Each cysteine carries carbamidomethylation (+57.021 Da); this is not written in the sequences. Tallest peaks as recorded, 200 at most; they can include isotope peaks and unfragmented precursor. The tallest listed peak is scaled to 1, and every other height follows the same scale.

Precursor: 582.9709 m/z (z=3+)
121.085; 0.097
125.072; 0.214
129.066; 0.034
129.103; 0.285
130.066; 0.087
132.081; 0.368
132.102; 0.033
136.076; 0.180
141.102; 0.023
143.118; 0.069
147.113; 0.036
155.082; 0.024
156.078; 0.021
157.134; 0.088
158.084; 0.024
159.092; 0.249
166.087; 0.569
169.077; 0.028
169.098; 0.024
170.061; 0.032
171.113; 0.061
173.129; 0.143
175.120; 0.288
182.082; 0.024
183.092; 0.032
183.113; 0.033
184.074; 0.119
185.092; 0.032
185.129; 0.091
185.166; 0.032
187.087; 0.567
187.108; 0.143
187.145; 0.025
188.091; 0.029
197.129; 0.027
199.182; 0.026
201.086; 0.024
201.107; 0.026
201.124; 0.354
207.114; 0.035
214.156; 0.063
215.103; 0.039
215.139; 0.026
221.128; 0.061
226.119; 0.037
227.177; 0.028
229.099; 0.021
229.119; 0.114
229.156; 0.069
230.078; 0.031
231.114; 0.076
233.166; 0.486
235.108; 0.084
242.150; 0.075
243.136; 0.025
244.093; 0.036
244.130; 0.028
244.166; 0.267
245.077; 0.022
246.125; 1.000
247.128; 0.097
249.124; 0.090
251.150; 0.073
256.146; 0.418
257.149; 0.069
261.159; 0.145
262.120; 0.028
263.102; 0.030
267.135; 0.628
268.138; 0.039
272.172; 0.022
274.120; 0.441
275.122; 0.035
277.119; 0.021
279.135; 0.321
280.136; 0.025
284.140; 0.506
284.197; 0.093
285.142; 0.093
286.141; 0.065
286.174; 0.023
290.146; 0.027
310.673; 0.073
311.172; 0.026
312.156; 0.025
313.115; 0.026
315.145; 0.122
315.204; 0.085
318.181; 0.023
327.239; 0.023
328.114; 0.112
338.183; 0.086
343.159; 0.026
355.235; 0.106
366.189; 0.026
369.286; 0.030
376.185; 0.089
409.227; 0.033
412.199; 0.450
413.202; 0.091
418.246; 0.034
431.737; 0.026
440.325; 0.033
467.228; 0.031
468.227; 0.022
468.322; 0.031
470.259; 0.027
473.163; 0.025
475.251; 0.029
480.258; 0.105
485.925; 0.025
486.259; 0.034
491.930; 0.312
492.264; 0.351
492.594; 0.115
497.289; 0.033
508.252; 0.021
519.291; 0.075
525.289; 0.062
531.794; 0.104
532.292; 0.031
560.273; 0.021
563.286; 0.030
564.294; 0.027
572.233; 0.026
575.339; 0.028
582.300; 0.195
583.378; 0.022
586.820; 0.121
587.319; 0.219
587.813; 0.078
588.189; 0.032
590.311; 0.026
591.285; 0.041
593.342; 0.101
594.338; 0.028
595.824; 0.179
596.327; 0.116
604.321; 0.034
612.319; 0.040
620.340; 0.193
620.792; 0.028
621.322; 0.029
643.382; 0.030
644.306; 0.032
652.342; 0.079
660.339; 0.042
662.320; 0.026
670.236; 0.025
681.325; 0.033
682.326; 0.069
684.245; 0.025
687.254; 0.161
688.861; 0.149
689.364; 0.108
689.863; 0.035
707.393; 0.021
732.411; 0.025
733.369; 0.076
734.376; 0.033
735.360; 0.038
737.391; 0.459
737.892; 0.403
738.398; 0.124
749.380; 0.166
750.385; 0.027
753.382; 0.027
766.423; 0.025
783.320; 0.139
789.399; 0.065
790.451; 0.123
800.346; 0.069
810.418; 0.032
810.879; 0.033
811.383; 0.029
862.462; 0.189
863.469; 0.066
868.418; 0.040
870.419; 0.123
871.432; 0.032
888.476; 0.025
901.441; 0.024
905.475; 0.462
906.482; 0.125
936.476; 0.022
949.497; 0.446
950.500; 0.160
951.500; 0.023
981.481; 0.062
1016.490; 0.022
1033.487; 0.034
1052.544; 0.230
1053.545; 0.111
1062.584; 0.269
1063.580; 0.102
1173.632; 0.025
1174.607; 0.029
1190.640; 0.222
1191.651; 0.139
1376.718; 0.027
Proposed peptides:
- SWPWQISLETTKDR (very high)
Modifications: none
Chemical formula: C79H119N21O24
Precursor mass error: +9.8 ppm
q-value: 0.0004
Protein: Peptidase S1 domain-containing protein (NEMVEDRAFT_v1g83864, A7RJF4)
Position in protein: 11-24
Organism: Nematostella vectensis
Cleavage: one end was not made by the enzyme
Explained peaks: y1 (175.12), y2 (290.15), y3 (418.25), y4 (519.29), y5 (620.34), y5²⁺ (310.67), y6 (749.38), y7 (862.46), y7²⁺ (431.74), y8 (949.50), y8²⁺ (475.25), y9 (1062.58), y9²⁺ (531.79), y10 (1190.64), y10²⁺ (595.82), y11 (1376.72), y11²⁺ (688.86), y12²⁺ (737.39), y12³⁺ (491.93), b2 (274.12), y6-H2O²⁺ (366.19), y10-H2O²⁺ (586.82), b8-NH3 (981.48), a2 (246.13), internal-PWQ (412.20), internal-PWQIS (612.32), Imm-W (159.09), a2+i (247.13), b2+i (275.12), y5²⁺+i (311.17), internal-PWQ+i (413.20), y12³⁺+i (492.26), y12³⁺+2i (492.59), y9²⁺+i (532.29), y10²⁺+i (596.33), y11²⁺+i (689.36), y11²⁺+2i (689.86), y12²⁺+i (737.89), y12²⁺+2i (738.40), y6+i (750.39), y7+i (863.47), y8+i (950.50), y8+2i (951.50), y9+i (1063.58), y10+i (1191.65)

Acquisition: Sample origin: Nematostella vectensis. Experimental condition: material: whole polyps (3 females pooled); strain: North Carolina population; treatment: control (20 °C, normal conditions). Cleaved with trypsin. Data were collected with HCD fragmentation on Q Exactive.